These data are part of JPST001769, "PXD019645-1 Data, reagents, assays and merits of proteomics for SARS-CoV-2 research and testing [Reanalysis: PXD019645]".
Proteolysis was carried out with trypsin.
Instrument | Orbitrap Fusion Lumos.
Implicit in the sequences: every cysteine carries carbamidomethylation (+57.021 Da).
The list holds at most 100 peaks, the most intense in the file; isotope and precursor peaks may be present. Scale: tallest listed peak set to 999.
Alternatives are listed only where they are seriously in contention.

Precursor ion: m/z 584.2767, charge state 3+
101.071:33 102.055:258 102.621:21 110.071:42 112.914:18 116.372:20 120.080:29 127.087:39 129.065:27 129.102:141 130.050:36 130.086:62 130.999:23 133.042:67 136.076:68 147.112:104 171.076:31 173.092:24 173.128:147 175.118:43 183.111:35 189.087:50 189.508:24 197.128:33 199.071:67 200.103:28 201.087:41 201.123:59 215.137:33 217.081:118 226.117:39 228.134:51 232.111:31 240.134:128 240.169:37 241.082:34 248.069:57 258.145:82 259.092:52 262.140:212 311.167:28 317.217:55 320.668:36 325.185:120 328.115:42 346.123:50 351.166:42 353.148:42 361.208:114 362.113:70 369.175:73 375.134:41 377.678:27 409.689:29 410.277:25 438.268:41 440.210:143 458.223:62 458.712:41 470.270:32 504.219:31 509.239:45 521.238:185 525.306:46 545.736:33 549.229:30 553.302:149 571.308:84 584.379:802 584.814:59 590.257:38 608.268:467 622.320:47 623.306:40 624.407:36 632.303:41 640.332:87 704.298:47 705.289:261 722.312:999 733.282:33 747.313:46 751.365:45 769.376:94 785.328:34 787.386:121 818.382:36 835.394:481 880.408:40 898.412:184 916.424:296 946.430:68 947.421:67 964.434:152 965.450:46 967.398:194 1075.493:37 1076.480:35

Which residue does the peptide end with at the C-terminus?
K (lysine).

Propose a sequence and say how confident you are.
EKEALSEELNSCVDK (firm, 99%)

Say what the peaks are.
m/z 147.11: y1
m/z 262.14: y2
m/z 361.21: y3
m/z 521.24: y4
m/z 608.27: y5
m/z 722.31: y6
m/z 835.39: y7
m/z 964.43: y8
m/z 258.15: b2
m/z 458.22: b4
m/z 571.31: b5
m/z 787.39: b7
m/z 916.42: b8
m/z 458.71: b8++
m/z 129.10: y1-H2O
m/z 130.09: y1-NH3
m/z 590.26: y5-H2O
m/z 704.30: y6-H2O
m/z 705.29: y6-NH3
m/z 353.15: y6-NH3++
m/z 409.69: y7-NH3++
m/z 946.43: y8-H2O
m/z 947.42: y8-NH3
m/z 240.13: b2-H2O
m/z 369.18: b3-H2O
m/z 440.21: b4-H2O
m/z 553.30: b5-H2O
m/z 640.33: b6-H2O
m/z 320.67: b6-H2O++
m/z 769.38: b7-H2O
m/z 898.41: b8-H2O
m/z 102.06: a1
m/z 173.09: EA-CO internal
m/z 173.13: LS-CO internal
m/z 183.11: LS-H2O internal
m/z 189.09: SE-CO internal
m/z 199.07: SE-H2O internal
m/z 201.09: EA internal
m/z 201.12: LS internal
m/z 217.08: SE internal
m/z 228.13: LN internal
m/z 241.08: EE-H2O internal
m/z 248.07: SC internal
m/z 259.09: EE internal
m/z 328.12: SEE-H2O internal
m/z 346.12: SEE internal
m/z 362.11: NSC internal
m/z 375.13: CVD internal
m/z 133.04: imm C(cam)

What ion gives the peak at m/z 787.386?
At m/z 787.386 the ion is b7, which denotes the first 7 residues (EKEALSE), charge 1+.

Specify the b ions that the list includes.
b2, b4, b5, b7 and b8.